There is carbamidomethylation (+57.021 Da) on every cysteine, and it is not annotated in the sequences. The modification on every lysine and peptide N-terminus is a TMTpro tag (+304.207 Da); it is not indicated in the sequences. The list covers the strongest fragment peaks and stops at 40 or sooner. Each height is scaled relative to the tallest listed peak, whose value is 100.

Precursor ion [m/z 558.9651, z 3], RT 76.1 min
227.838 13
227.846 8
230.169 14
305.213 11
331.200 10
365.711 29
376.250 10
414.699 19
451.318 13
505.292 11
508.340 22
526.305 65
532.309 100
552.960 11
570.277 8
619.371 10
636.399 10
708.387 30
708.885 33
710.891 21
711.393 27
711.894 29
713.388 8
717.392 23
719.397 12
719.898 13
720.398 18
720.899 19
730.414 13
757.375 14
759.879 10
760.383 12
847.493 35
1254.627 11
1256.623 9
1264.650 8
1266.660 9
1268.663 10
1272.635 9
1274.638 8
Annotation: 451.318 is y1 +K, 508.340 is y2 +G, 636.399 is y3 +Q, 847.493 is y5 +PN, 376.250 is b1 +A, 505.292 is b2 +E, 331.200 is b3^2+ +R, 414.699 is b4^2+ +S(+79.97), 619.371 is y3-NH3, 730.414 is b4-H3PO4, 365.711 is b4-H3PO4^2+, 526.305 is precursor-H3PO4^3+, 552.960 is precursor-H2O^3+, 305.213 is cleaved tag
Proposed peptide: AERS(+79.97)PNQGK
Confidence: 0.99
Other contenders: none
Modifications: phosphorylation on S4 | Precursor error: -0.8 ppm | Matched intensity: 36% | Cleavages seen: 7 of 8 | Species: Homo sapiens | Order not shown by the fragments: P5-N6

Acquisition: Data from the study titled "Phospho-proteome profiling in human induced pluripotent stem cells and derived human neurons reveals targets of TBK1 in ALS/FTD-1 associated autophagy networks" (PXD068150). Origin (species): Homo sapiens. Conditions of this sample: method: TMTpro 18-plex, Orbitrap HCD MS2. Protein digestion was performed with trypsin. Frag. method: HCD.